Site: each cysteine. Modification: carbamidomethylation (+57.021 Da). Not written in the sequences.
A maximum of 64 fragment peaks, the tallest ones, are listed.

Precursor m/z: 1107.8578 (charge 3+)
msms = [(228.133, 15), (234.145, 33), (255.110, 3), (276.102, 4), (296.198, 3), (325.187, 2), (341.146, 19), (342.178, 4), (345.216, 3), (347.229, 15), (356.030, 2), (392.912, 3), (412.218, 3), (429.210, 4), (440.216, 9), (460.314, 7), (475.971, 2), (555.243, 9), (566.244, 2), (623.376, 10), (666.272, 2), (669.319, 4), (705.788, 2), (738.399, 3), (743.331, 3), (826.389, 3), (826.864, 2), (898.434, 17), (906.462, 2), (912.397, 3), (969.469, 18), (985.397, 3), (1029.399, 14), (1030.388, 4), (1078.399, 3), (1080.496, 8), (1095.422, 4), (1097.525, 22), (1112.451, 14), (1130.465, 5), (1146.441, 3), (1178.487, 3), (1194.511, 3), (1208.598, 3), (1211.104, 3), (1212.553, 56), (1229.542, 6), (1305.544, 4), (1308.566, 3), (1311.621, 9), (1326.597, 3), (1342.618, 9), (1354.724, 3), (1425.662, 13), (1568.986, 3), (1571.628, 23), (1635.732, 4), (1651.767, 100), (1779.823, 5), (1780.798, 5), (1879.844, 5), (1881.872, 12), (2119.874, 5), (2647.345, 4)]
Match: NINSANEDGNTVLVTGAPENVDQACDYLISK
Probability correct: 99%
Alternatives: none
Modified residues: only the fixed ones
Chemical formula: C138H221N39O54S
Error: +1.5 ppm
Protein: Vigilin (A0A5K4FAU6)
Position in protein: 1279-1309
Taxon: Schistosoma mansoni
Precursor neutral mass: 3320.552 Da
Identified fragments: {"234.145": "y2 +SK", "347.229": "y3 +I", "460.314": "y4 +L", "623.376": "y5 +Y", "738.399": "y6 +D", "898.434": "y7 +C", "969.469": "y8 +A", "1097.525": "y9 +Q", "1212.553": "y10 +D", "1311.621": "y11 +V", "1425.662": "y12 +N", "1651.767": "y14 +PE", "826.389": "y14++", "1779.823": "y16 +GA", "228.133": "b2 +NI", "342.178": "b3 +N", "429.210": "b4 +S", "743.331": "b7 +ANE", "1130.465": "b11", "1229.542": "b12 +V", "1342.618": "b13 +L", "1080.496": "y9-NH3", "1112.451": "b11-H2O", "1879.844": "b19-NH3", "341.146": "internal PEN", "440.216": "internal PENV", "555.243": "internal PENVD"}

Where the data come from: Sampled organism(s): Schistosoma mansoni. Recorded for this sample: material: esophageal fragment; time: adult, 45 days after mouse infection. The protein sample was treated with trypsin for digestion.